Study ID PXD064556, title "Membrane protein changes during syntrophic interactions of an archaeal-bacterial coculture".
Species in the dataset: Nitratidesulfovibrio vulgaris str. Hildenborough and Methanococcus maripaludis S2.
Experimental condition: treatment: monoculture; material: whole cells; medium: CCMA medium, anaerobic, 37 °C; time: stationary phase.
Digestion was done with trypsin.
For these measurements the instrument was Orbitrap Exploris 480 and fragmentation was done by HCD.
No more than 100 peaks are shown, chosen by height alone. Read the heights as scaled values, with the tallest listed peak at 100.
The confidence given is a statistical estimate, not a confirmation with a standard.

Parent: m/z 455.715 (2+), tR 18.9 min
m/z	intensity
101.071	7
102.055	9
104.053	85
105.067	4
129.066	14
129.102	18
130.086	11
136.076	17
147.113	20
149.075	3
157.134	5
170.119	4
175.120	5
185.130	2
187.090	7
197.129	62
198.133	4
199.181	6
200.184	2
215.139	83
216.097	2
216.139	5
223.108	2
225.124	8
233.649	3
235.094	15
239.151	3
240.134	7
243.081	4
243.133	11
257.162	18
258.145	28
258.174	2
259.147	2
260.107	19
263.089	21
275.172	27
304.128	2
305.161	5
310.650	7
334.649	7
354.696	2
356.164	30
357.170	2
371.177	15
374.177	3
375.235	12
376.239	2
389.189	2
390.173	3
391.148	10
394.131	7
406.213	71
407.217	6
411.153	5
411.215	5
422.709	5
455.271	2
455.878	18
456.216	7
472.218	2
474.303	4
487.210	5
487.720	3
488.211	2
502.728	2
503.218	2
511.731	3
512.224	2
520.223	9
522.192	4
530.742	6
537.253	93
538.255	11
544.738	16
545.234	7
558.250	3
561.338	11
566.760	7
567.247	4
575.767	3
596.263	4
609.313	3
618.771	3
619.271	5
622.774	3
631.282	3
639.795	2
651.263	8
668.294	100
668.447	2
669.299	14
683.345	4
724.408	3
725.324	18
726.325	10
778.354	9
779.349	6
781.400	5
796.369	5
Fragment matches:
147.113: y1
275.172: y2
406.213: y3
537.253: y4
668.294: y5
334.649: y5++
243.133: b2
374.177: b3
129.102: y1-H2O
130.086: y1-NH3
257.162: y2-H2O
258.145: y2-NH3
389.189: y3-NH3
520.223: y4-NH3
651.263: y5-NH3
225.124: b2-H2O
356.164: b3-H2O
487.210: b4-H2O
102.055: a1
215.139: a2
235.094: int(MM-CO)
260.107: int(MQ)
263.089: int(MM)
391.148: int(MMQ)
394.131: int(MMM)
522.192: int(MMMQ)
101.071: imm(Q)
104.053: imm(M)
259.147: y2-NH3 M+1
357.170: b3-H2O M+1
407.217: y3 M+1
488.211: b4-H2O M+1
538.255: y4 M+1
669.299: y5 M+1
Peptide: EIMMMQK (prob. 0.95)
Molecular formula: C37H67N9O11S3
Theoretical neutral mass: 909.4122 Da
Share of listed intensity explained: 65%
Cleavages seen: 5 of 6
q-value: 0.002
Taxon: Methanococcus maripaludis
Precursor neutral mass: 909.415 Da